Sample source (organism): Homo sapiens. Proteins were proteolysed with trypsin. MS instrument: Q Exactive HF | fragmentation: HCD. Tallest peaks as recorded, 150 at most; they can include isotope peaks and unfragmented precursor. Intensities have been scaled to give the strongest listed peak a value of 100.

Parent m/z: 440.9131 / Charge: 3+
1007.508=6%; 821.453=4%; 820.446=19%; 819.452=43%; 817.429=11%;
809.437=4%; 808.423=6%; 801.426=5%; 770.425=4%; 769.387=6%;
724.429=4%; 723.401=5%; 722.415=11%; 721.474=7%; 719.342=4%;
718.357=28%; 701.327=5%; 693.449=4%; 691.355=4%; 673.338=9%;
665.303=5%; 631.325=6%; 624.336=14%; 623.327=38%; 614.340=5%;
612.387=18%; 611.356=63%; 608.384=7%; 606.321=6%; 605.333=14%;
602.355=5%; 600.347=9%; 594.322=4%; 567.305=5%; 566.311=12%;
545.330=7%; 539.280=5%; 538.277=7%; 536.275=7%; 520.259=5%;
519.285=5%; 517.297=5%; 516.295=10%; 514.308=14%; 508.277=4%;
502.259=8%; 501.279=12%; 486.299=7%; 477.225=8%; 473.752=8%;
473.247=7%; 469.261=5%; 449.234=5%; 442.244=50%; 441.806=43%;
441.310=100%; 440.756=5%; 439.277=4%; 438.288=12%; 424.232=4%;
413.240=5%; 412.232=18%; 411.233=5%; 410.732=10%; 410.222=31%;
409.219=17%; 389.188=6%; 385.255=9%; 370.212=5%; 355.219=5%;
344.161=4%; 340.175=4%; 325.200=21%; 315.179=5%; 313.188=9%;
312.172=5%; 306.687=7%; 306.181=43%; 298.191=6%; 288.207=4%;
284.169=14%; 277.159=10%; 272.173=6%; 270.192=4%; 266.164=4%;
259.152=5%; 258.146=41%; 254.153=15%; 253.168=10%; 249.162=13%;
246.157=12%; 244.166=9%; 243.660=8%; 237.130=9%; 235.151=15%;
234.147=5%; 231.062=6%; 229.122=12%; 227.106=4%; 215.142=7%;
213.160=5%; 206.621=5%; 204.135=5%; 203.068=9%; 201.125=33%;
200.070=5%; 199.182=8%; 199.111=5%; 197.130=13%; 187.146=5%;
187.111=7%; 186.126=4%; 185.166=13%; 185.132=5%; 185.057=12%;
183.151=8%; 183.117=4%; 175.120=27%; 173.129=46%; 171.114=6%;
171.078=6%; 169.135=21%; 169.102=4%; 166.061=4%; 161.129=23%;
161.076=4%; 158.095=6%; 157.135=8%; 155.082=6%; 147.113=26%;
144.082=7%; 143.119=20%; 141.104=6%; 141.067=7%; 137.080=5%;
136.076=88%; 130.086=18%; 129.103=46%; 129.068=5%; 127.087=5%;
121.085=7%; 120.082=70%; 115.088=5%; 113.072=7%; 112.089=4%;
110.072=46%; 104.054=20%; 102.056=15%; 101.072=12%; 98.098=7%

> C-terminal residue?
K, that is, lysine.

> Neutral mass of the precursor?
Take the m/z, subtract 1.00728, multiply what remains by 3, and you get 1319.717 Da.

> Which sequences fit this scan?
ISLGMPVGPNAHK
Confidence in the match: 99%
Next best: none found

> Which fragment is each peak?
y1: 147.11
y2: 284.17
y4: 469.26
y5: 566.31
y6: 623.33
y6++: 312.17
y8: 819.45
y8++: 410.22
y10: 1007.51
b2: 201.13
y1-H2O: 129.10
y1-NH3: 130.09
y2-H2O: 266.16
b2-H2O: 183.12
a2: 173.13
PVG internal: 254.15
SLG internal: 258.15
SLGM internal: 389.19
immonium M: 104.05
immonium H: 110.07
SLG internal isotope: 259.15
y6 isotope: 624.34

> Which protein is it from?
Splicing factor 3B subunit 2 (SF3B2, Q13435), residues 615 to 627.

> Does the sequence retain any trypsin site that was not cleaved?
Missed sites: 0.

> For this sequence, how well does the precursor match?
From the calculated m/z, 440.9079, an error of +11.7 ppm follows.

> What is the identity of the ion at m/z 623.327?
m/z 623.327 = y6; the last 6 residues (GPNAHK), charge 1+.